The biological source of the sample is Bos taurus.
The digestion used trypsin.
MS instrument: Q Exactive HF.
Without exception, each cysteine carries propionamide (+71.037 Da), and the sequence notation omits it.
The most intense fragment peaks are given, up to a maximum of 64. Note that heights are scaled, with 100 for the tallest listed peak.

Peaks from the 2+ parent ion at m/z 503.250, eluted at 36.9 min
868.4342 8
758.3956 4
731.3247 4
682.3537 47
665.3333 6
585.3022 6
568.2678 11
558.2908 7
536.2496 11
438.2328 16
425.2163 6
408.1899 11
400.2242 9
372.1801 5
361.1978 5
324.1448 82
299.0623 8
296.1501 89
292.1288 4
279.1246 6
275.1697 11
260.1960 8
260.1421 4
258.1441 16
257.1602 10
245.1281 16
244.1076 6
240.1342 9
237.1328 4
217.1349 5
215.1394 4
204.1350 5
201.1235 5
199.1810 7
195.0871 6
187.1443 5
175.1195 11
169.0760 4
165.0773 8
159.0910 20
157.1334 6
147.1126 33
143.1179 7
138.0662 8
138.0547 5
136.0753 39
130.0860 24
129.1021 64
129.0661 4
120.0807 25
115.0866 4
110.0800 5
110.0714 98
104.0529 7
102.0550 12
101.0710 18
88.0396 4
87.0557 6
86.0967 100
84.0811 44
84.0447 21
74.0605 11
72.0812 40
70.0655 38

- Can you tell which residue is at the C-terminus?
  Residue: lysine (K).

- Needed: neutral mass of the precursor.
  Computed: 1004.485 Da. Method: (m/z − 1.00728) × 2.

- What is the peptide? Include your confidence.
  #1 HWPFYQK (secure, 99%)

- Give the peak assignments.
  70.07 immonium P, 84.04 immonium Q-NH3, 84.08 immonium K-NH3, 101.07 immonium Q, 110.07 immonium H, 120.08 immonium F, 129.10 y1-H2O+, 130.09 y1-NH3+, 136.08 immonium Y, 147.11 y1+, 159.09 immonium W, 217.13 int PF-CO, 245.13 int PF, 257.16 y2-H2O+, 258.14 y2-NH3+, 275.17 y2+, 292.13 int YQ, 296.15 a2+, 324.14 b2+, 408.19 int PFY, 438.23 y3+, 536.25 int PFYQ, 568.27 b4+, 585.30 y4+, 665.33 y5-NH3+, 682.35 y5+, 731.32 b5+, 868.43 y6+